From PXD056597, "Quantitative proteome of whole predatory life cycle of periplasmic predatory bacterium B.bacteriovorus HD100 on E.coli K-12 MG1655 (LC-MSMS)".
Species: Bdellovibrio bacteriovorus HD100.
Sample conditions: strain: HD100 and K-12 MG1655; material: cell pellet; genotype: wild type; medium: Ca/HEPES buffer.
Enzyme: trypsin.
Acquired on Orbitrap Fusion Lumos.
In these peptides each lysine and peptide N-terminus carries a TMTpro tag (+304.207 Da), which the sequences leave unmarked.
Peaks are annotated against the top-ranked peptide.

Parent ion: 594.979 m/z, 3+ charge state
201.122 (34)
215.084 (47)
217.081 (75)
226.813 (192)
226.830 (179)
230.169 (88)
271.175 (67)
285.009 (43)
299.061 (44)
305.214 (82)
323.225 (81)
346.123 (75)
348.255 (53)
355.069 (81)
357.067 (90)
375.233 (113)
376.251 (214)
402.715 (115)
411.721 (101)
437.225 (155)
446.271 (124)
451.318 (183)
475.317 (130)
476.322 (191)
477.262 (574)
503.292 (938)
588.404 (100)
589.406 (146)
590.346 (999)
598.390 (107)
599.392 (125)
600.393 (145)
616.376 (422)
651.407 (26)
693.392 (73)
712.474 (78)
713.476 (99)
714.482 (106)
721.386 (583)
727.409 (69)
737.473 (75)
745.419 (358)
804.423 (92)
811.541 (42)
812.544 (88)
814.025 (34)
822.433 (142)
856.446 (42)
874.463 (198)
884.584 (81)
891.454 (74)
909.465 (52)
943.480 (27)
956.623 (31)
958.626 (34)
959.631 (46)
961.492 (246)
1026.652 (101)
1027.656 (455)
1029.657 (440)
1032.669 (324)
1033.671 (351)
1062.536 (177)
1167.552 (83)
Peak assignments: y3 (375.233); y4 (446.271); y5 (503.292); y6 (616.376); y7 (745.419); y8 (874.463); y9 (961.492); y10 (1062.536); b2 (477.262); b3 (590.346); b4 (721.386); b5 (822.433); b6 (909.465); b8 (1167.552); y2-NH3 (271.175); y7-H2O (727.409); y8-H2O (856.446); y9-H2O (943.480); b5-H2O (804.423); b6-H2O (891.454); a4 (693.392); internal-SI (201.122); internal-SE (217.081); internal-SEE (346.123); whole tag (305.214)
Assignment: GDLMTSEELGASIR
Estimated confidence: confident, 99%
Mods: only the fixed ones; Calculated monoisotopic mass: 1781.9154 Da; Cleavages seen: 10 of 13; Protein match: Transcriptional regulator (Bd1163, Q6MNS4); Residues: 21-34; Species: Bdellovibrio bacteriovorus